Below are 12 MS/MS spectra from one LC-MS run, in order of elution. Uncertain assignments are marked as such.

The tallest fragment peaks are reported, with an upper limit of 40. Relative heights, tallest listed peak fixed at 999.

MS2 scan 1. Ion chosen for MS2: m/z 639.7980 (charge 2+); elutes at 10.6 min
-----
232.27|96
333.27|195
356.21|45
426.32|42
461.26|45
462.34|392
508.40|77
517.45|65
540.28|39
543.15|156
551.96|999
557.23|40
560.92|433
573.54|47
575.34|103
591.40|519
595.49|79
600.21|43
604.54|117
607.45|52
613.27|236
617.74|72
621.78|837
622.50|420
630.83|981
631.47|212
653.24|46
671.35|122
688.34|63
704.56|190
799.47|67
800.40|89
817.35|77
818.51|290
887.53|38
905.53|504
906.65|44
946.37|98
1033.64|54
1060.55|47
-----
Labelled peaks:
- 232.27: y2
- 333.27: y3
- 462.34: y4
- 591.40: y5
- 704.56: y6
- 818.51: y7
- 905.53: y8
- 1033.64: y9
- 517.45: y9^2
- 560.92: y10^2
- 604.54: y11^2
- 461.26: b5
- 575.34: b6
- 688.34: b7
- 817.35: b8
- 946.37: b9
- 887.53: y8-H2O
- 508.40: y9-H2O^2
- 551.96: y10-H2O^2
- 595.49: y11-H2O^2
- 356.21: b4-H2O
- 557.23: b6-H2O
- 671.35: b7-NH3
- 799.47: b8-H2O
- 800.40: b8-NH3
- 630.83: parent-H2O^2
- 906.65: y8 isotope
Assignment: ASSQSNLEETGR (confidence 99%)

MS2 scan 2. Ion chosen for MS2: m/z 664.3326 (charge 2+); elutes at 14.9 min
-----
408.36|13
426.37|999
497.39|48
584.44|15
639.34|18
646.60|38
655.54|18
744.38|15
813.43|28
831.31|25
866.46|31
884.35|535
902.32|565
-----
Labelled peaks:
- 426.37: y4
- 884.35: y10
- 744.38: b9
- 831.31: b10
- 902.32: b11
- 866.46: y10-H2O
- 639.34: b8-H2O
Assignment: AATAEAAASSAPPGR (confidence 90%)

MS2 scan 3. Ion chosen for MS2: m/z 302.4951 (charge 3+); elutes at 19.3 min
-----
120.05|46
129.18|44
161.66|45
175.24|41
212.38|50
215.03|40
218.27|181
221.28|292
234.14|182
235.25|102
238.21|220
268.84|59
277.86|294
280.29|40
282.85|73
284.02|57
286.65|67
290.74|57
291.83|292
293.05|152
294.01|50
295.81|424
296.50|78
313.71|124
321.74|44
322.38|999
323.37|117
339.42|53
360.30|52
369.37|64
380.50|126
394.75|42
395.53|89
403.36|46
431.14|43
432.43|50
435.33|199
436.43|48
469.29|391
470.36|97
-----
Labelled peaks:
- 175.24: y1
- 322.38: y2
- 435.33: y3
- 469.29: b4
- 291.83: y4^2 or b5^2
- 295.81: parent-H2O^3
- 436.43: y3 isotope
- 470.36: b4 isotope
Assignment: SFSFLFR at M+2 (confidence 80%)

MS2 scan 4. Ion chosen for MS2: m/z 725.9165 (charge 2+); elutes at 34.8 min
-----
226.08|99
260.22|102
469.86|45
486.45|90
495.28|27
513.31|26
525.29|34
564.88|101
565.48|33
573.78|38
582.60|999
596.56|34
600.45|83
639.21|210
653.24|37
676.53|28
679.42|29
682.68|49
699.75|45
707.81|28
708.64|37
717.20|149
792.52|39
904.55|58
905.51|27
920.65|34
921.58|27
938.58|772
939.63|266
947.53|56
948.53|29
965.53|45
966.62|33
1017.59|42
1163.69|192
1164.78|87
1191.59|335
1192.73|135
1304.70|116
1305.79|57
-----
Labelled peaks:
- 260.22: y2
- 486.45: y4
- 600.45: y5
- 938.58: y8
- 469.86: y8^2
- 1163.69: y10
- 582.60: y10^2
- 639.21: y11^2
- 682.68: y12^2
- 513.31: b5
- 965.53: b9
- 1191.59: b11
- 1304.70: b12
- 920.65: y8-H2O
- 495.28: b5-H2O
- 947.53: b9-H2O
- 717.20: parent-H2O^2
- 939.63: y8 isotope
- 966.62: b9 isotope
- 1164.78: y10 isotope
- 1192.73: b11 isotope
- 1305.79: b12 isotope
Assignment: SSLPQPIKNPEIK (confidence 99%)

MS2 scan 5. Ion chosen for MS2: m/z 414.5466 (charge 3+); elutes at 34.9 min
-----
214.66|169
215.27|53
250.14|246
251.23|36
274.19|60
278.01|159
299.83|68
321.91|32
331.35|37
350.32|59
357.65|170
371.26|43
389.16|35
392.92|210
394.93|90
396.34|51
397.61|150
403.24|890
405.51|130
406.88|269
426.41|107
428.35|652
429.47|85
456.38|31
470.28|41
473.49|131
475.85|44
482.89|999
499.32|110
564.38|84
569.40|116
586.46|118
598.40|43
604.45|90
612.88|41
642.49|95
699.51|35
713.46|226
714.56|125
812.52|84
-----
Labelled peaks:
- 274.19: y2
- 403.24: y3
- 357.65: y6^2
- 426.41: y7^2
- 482.89: y8^2
- 564.38: y9^2
- 278.01: b2
- 475.85: b8-H2O^2
- 250.14: a2
Assignment: NYLHPDVEVR (confidence 90%)

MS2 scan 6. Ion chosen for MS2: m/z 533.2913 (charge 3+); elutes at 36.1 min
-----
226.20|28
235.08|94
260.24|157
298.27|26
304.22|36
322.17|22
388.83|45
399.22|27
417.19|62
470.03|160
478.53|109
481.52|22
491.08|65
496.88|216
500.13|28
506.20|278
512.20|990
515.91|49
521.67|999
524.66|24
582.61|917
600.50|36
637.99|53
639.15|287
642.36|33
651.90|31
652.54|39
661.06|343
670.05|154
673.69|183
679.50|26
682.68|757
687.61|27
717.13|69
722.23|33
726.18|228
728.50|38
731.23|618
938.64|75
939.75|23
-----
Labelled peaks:
- 260.24: y2
- 600.50: y5
- 728.50: y6
- 938.64: y8
- 470.03: y8^2
- 582.61: y10^2
- 639.15: y11^2
- 682.68: y12^2
- 726.18: y13^2
- 235.08: b2
- 322.17: b3
- 670.05: b12^2
- 673.69: y12-H2O^2
- 304.22: b3-H2O
- 417.19: b4-H2O
- 642.36: b6-H2O
- 661.06: b12-H2O^2
- 939.75: y8 isotope
Assignment: M(+15.99)SSLPQPIKNPEIK (confidence 99%)

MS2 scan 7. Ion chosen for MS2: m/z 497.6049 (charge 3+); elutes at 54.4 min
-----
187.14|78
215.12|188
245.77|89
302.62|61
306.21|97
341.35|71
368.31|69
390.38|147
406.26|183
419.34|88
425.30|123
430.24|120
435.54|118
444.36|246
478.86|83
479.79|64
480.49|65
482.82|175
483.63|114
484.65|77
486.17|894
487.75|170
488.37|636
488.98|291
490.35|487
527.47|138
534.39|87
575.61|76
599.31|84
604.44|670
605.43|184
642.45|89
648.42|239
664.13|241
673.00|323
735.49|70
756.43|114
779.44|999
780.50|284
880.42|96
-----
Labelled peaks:
- 490.35: y4
- 245.77: y4^2
- 604.44: y5
- 302.62: y5^2
- 735.49: y6
- 368.31: y6^2
- 425.30: y7^2
- 482.82: y8^2
- 341.35: b3
- 527.47: b5
- 642.45: b6
- 756.43: b7
- 444.36: b8^2
- 673.00: b12^2
- 435.54: b8-H2O^2
- 664.13: b12-H2O^2
- 605.43: y5 isotope
Assignment: KVLSVDNMNPFVK (confidence 99%)

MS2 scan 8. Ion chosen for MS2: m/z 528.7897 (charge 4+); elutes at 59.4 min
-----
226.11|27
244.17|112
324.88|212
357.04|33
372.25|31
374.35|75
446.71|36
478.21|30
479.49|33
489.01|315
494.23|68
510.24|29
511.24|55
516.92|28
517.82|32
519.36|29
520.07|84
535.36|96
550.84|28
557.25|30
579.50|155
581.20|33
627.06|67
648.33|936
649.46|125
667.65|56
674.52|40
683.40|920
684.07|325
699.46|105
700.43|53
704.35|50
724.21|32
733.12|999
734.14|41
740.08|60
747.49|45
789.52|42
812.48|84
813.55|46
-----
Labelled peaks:
- 244.17: y2
- 372.25: y3
- 535.36: y4
- 648.33: y5
- 324.88: y5^2
- 627.06: b11^2
- 733.12: b13^2
- 489.01: b13^3
- 789.52: b14^2
- 683.40: y11^2 or b12^2
- 649.46: y5 isotope
Assignment: AVLDKYGFKN(+0.98)DIVLYQPK (confidence 45%)

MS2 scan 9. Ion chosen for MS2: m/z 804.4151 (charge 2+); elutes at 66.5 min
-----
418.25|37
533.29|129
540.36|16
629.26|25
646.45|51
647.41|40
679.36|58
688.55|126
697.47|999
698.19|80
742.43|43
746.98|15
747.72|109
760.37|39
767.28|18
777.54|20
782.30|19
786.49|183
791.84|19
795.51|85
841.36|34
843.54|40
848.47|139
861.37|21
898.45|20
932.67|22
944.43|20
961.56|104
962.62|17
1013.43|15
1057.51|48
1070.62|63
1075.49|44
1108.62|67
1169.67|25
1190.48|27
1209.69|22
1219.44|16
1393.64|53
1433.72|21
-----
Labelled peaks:
- 418.25: y3
- 533.29: y4
- 646.45: y5
- 848.47: y7
- 961.56: y8
- 1108.62: y9
- 1209.69: y10
- 1393.64: y12
- 697.47: y12^2
- 760.37: b7
- 861.37: b8
- 1075.49: b10
- 1190.48: b11
- 1433.72: b13
- 688.55: y12-H2O^2
- 742.43: b7-H2O
- 843.54: b8-H2O
- 1057.51: b10-H2O
- 747.72: y13^2 or y6
- 795.51: parent-H2O^2
Assignment: LTPSTFLTTIDQDR (confidence 99%)

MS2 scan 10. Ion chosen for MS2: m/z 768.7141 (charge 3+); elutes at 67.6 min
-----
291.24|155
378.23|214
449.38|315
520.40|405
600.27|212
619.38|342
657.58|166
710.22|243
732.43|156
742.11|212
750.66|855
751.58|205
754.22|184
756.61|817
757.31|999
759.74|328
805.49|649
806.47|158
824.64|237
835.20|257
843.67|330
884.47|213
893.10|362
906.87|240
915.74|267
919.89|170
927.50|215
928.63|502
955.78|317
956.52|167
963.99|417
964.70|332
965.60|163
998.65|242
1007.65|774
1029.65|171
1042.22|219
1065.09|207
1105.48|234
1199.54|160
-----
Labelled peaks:
- 291.24: y3
- 378.23: y4
- 449.38: y5
- 520.40: y6
- 619.38: y7
- 805.49: y8
- 1105.48: y11
- 906.87: y17^2
- 956.52: y18^2
- 754.22: b7
- 1199.54: b11
- 600.27: b11^2
- 657.58: b12^2
- 750.66: b14^2
- 843.67: b15^2
- 893.10: b16^2
- 928.63: b17^2
- 963.99: b18^2
- 1007.65: b19^2
- 824.64: y16-H2O^2
- 998.65: b19-H2O^2
- 1042.22: b20-H2O^2
- 919.89: b17-H2O^2 or b17-NH3^2
- 806.47: y8 isotope
Assignment: ASSFVFDKAFVNGEWVAASSGK (confidence 99%)

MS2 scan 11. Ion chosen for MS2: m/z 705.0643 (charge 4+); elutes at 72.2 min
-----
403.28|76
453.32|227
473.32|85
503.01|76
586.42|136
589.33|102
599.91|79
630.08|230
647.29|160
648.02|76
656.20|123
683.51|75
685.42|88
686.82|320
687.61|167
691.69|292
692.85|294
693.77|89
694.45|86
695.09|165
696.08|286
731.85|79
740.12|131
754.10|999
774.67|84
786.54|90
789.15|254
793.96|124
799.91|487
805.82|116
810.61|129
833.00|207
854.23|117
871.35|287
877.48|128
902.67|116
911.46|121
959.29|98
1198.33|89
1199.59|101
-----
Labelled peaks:
- 453.32: y3
- 586.42: y9^2
- 630.08: y10^2
- 754.10: y12^2
- 503.01: y12^3
- 810.61: y13^2
- 854.23: y14^2
- 911.46: y15^2
- 805.82: y20^3
- 877.48: y22^3
- 403.28: b4
- 589.33: b6
- 1198.33: b11
- 599.91: b11^2
- 656.20: b12^2
- 902.67: y15-H2O^2
- 799.91: y20-H2O^3
- 647.29: b12-H2O^2
Assignment: STDVGEEDYDSLTFSQTVDKFYDR (confidence 99%)

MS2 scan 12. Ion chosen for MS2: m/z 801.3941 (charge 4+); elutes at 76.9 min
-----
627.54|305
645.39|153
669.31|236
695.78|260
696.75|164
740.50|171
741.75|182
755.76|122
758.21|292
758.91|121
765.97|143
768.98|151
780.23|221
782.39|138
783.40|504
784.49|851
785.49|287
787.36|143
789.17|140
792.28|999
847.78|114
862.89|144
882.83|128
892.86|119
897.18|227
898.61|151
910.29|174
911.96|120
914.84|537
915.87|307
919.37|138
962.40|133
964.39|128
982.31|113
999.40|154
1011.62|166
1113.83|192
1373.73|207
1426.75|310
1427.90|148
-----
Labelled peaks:
- 784.49: y7
- 898.61: y8
- 999.40: y9
- 1113.83: y10
- 780.23: y14^2
- 910.29: y16^2
- 758.21: b14^2
- 768.98: b21^3
- 785.49: y7 isotope
Assignment: EAEGEIPVAKTEEMESETKNTNLLASPQR at M+1 (confidence 45%)

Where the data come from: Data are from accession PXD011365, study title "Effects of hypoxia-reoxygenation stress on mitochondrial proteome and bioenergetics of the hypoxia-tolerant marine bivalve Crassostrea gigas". The material is from Magallana gigas. The study asks how hypoxia-reoxygenation stress changes mitochondrial function and the mitochondrial proteome and phosphoproteome of the hypoxia-tolerant Pacific oyster. Gill mitochondria from oysters exposed to normoxia (control), 24 h hypoxia, or hypoxia followed by 1 h reoxygenation were analysed. Total mitochondrial proteome (n=3 per condition) and phosphoprotein-enriched fractions (n=5 per condition) were measured. Proteins were proteolysed with trypsin. Spectra were acquired by CID fragmentation. Fragment masses are of low resolution, good to about 0.5 m/z.